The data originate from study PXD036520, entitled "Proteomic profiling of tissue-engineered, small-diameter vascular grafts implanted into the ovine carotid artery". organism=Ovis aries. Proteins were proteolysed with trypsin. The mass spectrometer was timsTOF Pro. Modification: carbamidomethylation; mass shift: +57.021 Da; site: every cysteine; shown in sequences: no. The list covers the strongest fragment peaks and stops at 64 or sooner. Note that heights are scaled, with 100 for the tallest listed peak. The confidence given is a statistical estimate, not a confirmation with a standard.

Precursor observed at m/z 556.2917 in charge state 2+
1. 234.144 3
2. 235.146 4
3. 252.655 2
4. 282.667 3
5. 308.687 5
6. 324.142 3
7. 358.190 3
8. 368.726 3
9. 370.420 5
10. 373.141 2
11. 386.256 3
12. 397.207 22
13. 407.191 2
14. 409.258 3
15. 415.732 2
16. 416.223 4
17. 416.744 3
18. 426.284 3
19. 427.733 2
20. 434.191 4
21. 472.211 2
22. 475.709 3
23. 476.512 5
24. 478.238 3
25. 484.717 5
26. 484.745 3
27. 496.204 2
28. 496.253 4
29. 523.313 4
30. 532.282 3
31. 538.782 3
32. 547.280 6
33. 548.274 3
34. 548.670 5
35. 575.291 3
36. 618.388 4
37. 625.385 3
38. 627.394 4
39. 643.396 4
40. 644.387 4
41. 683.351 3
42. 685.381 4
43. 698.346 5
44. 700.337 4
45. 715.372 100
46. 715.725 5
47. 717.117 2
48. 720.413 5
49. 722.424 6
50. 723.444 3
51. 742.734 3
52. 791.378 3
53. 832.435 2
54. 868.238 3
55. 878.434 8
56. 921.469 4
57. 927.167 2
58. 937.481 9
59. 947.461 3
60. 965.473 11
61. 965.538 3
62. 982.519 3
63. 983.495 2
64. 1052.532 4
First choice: RVGISSDYSK
Assignment confidence: 0.99
Elemental formula: C47H78N14O17; Precursor error: +1.7 ppm; Matched intensity: 48%; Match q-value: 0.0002; Order taken from the database: V2-I4, S5-D7
Matched peaks:
ion	m/z
y2	234.144
b7²⁺	358.190
y3	397.207
b4-NH3	409.258
b4	426.284
y9²⁺	478.238
p-H2O²⁺	547.280
b7-NH3	698.346
b7	715.372
b8	878.434
b9-H2O	947.461
b9	965.473